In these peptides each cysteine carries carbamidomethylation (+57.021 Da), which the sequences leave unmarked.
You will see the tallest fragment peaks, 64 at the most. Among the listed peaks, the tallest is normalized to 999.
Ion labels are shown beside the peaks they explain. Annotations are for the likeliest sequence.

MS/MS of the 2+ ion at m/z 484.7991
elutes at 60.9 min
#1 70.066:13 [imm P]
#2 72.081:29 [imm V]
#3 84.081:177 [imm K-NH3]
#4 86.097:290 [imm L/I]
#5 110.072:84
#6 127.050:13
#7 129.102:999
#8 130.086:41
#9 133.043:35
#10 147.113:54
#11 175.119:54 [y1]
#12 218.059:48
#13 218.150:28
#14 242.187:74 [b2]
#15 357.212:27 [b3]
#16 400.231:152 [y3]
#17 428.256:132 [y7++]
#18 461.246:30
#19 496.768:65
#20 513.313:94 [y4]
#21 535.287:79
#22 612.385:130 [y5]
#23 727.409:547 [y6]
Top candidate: LKDVLPQR
Probability correct: 99%
Modifications: none
Formula: C43H77N13O12
Error: +2.3 ppm
Explained intensity: 54%
Bond coverage: 6 of 7
Source protein: Phospho-2-dehydro-3-deoxyheptonate aldolase (aroF-I, Q88KG6)
Residues: 360-367
Measured neutral mass: 967.584 Da
Order not shown by the fragments: P6-Q7

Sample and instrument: The material is from Pseudomonas putida KT2440. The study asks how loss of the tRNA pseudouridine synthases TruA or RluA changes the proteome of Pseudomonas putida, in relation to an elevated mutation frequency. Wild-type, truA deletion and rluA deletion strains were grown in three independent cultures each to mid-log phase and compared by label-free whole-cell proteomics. The sample: strain: PaW85 (KT2440 isogenic); material: whole cells; genotype: rluA deletion; medium: M9 glucose + casamino acids; time: mid-log phase. The proteins had been digested by trypsin. Which instrument? LTQ Orbitrap XL.